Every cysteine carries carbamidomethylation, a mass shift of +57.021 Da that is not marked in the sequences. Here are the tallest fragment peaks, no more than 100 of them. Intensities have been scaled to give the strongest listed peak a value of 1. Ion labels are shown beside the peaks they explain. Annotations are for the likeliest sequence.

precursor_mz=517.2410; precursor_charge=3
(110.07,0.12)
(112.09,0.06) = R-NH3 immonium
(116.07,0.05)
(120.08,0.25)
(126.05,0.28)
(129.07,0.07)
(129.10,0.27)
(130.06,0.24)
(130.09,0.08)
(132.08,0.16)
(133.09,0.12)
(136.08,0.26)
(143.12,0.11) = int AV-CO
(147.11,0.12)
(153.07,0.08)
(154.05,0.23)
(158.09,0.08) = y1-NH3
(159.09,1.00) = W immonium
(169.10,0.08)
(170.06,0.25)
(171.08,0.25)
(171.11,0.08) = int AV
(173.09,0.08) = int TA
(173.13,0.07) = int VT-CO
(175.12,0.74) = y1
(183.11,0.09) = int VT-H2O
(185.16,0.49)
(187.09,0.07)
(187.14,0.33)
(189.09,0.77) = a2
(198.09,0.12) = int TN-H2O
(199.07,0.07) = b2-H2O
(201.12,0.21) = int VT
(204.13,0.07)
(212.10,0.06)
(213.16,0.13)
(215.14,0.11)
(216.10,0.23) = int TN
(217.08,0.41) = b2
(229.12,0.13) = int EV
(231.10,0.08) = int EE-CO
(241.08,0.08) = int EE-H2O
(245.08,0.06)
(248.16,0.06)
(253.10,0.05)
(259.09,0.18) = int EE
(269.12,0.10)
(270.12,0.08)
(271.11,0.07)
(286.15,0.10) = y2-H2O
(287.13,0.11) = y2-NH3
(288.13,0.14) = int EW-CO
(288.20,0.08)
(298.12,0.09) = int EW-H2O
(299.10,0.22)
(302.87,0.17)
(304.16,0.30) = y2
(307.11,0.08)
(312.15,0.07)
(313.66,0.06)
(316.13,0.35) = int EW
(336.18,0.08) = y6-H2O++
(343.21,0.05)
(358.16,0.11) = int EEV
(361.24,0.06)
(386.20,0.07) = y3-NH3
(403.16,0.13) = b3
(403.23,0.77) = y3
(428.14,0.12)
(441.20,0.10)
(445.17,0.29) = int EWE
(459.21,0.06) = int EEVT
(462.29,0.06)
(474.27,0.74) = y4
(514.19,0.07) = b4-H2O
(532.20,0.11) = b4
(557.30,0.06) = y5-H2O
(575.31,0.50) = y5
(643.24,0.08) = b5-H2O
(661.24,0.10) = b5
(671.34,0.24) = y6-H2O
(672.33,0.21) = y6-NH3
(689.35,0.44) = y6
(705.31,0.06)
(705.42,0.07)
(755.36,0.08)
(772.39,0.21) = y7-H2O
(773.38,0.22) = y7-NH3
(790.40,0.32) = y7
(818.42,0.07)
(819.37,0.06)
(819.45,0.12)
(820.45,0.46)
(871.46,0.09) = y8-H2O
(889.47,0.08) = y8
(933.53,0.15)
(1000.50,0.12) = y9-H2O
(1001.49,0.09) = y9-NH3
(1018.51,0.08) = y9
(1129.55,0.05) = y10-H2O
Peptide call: SEWEEVTNTAVER
How sure: near certain
Other contenders: nothing close
Modified residues: none; Mass error: -2.9 ppm; Intensity explained: 62%; Bond coverage: 11 of 12; From protein: Titin (Ttn, A2ASS6); Location: 17333-17345; Organism: Mus musculus; Measured neutral mass: 1548.701 Da; Order not fixed by the main ion series: S1-E2

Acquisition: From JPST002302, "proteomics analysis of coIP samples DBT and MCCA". Taxonomy: Mus musculus. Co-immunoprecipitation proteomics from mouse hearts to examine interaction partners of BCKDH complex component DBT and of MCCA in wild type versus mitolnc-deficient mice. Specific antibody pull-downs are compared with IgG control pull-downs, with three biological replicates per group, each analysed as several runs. Sample conditions: genotype: wild type; treatment: anti-MCCA antibody pull-down. Enzyme: trypsin. Instrument: Q Exactive, HCD.